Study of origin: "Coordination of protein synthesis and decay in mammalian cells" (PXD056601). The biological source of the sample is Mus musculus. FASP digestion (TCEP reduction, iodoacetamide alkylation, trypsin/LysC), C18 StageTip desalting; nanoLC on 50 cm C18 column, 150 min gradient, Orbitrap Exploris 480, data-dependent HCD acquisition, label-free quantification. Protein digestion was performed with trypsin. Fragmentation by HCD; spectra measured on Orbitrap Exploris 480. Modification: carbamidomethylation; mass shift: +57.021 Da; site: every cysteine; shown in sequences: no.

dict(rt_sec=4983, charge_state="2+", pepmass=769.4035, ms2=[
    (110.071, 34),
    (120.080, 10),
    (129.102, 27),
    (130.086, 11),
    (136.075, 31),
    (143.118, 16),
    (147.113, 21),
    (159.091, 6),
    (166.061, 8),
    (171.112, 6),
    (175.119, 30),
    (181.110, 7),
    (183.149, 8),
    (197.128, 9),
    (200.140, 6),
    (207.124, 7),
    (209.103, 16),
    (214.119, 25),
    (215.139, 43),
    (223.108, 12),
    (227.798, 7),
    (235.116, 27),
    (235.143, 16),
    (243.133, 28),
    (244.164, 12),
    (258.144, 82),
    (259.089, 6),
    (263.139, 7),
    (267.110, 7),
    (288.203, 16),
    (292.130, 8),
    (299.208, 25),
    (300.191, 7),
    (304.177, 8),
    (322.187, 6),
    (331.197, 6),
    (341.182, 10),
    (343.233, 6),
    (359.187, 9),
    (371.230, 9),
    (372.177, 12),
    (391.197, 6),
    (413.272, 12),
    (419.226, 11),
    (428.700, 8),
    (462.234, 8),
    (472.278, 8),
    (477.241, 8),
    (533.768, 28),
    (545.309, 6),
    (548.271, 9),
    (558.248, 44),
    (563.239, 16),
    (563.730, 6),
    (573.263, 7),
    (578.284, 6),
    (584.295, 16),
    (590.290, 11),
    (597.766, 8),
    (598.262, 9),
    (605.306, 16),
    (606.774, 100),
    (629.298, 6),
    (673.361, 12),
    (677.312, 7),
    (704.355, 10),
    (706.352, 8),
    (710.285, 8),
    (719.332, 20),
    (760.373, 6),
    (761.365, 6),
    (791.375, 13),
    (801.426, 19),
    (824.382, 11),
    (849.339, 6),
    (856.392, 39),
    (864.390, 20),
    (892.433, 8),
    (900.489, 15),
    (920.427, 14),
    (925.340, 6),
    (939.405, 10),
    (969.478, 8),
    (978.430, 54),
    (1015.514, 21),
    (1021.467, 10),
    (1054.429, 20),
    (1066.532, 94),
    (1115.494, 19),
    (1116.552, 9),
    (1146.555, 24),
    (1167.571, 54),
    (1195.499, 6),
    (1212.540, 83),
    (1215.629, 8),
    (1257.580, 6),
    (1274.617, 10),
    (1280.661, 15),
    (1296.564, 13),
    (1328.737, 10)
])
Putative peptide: SGIITPIHEQWEK 0.99
Modifications: none; Elemental formula: C70H108N18O21; Theoretical neutral mass: 1536.7936 Da; Error: -0.8 ppm; Explained intensity: 32%; Cleavages seen: 9 of 12; Source protein: Proteasome inhibitor PI31 subunit (Psmf1, Q8BHL8); Protein's organism: Mus musculus; Measured neutral mass: 1536.792 Da
Fragment ions: 110.071 [imm H]; 129.102 [y1-H2O]; 130.086 [y1-NH3]; 147.113 [y1]; 159.091 [imm W]; 258.144 [b3]; 343.233 [a4]; 371.230 [b4]; 428.700 [y6²⁺]; 462.234 [y3]; 472.278 [b5]; 477.241 [internal PIHE]; 533.768 [y8²⁺]; 573.263 [y4-NH3]; 584.295 [y9²⁺]; 590.290 [y4]; 605.306 [internal PIHEQ]; 719.332 [y5]; 856.392 [y6]; 969.478 [y7]; 1066.532 [y8]; 1167.571 [y9]; 1280.661 [y10]